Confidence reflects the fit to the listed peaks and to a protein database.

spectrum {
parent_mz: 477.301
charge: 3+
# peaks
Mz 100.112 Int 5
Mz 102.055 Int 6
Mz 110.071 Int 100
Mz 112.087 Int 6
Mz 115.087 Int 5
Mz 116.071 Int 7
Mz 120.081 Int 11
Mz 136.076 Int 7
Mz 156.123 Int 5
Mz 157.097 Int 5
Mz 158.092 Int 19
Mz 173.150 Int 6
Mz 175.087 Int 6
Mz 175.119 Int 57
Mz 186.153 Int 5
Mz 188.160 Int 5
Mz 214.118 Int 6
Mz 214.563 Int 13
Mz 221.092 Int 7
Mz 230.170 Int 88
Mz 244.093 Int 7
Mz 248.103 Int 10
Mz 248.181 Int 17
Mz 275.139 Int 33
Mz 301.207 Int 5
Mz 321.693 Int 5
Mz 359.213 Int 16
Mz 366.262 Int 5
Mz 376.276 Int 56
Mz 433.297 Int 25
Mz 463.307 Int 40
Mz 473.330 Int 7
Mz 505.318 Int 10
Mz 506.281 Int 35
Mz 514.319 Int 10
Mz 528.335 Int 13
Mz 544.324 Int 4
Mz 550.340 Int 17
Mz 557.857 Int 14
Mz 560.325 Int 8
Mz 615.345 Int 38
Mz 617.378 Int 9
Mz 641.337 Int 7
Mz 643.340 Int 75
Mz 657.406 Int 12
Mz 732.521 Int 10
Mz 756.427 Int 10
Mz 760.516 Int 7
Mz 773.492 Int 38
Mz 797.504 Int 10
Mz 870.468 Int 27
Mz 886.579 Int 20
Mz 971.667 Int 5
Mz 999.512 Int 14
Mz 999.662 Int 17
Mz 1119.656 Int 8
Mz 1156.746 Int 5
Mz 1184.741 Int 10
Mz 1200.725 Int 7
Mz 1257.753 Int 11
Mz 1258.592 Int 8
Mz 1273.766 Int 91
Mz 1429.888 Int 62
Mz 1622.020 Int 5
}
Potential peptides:
1) (tmt)-AK(tmt)DIINAAR [near certain]
Mods: a TMT 6/10/11-plex tag on the N-terminus and a TMT 6/10/11-plex tag on K2
Monoisotopic mass: 1428.8818 Da
Intensity explained: 29%
Backbone bonds with an ion: 6 of 8
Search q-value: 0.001
Source protein: Selenocysteine lyase (SCLY, Q96I15)
Residues: 71-79
Taxon: Homo sapiens
Peak assignments: y1 175.119; y5 544.324; y6 657.406; b1 301.207; b3 773.492; b4 886.579; b5 999.662; b7 1184.741; y1-17 158.092; a5 971.667; a7 1156.746; parent 1429.888; R-17 immonium 112.087; whole tag 230.170

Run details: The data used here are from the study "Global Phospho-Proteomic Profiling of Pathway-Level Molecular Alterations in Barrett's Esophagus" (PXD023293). Origin (species): Homo sapiens. The sample: material: esophageal biopsy; multiplexed: Barrett's esophagus, paired adjacent normal and non-Barrett's control biopsies. Digested with trypsin. The instrument used was Q Exactive HF-X. Multiply charged fragments may be listed at their singly charged m/z, since the data were charge-deconvoluted.